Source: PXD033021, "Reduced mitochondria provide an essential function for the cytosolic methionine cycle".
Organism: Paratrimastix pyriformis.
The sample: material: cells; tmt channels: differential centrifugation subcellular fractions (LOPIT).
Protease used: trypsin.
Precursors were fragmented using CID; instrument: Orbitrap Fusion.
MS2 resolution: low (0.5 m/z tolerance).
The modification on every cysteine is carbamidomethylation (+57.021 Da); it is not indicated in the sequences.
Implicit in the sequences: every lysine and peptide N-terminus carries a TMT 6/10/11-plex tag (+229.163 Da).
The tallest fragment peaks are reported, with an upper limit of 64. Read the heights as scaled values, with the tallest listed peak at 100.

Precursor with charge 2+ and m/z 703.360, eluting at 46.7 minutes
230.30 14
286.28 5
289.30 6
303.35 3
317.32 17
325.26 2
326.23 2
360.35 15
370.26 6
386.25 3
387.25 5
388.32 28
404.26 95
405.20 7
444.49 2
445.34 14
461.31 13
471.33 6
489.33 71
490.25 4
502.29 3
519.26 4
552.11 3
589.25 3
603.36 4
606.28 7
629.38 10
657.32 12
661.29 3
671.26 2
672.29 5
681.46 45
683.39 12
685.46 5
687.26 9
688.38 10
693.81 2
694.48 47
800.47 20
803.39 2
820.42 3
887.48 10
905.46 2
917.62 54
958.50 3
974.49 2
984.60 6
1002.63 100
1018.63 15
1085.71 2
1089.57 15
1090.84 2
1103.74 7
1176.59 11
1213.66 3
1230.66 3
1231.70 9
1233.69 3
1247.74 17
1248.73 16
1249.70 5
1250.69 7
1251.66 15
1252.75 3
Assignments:
286.28  y2-NH3
289.30  a1
303.35  y2
317.32  b1
360.35  a2
370.26  b2-H2O
386.25  y3-H2O
387.25  y3-NH3
388.32  b2
404.26  y3
405.20  y3+i
461.31  a3
471.33  b3-H2O
489.33  b3
490.25  b3+i
502.29  y4-NH3
519.26  y4
589.25  y5-NH3
606.28  y5
683.39  b5-H2O
688.38  y6-NH3
694.48  prec-H2O²⁺
800.47  b6
803.39  y7-NH3
820.42  y7
887.48  b7
917.62  y8
984.60  b8-H2O
1002.63  b8
1018.63  y9
1085.71  b9-H2O
1089.57  y10
1103.74  b9
1213.66  b10-H2O
1231.70  b10
Call: SATPDVSDTQR
P(correct): 0.99
Theoretical neutral mass: 1404.7048 Da
Intensity explained: 73%
Cleavages seen: 9 of 10
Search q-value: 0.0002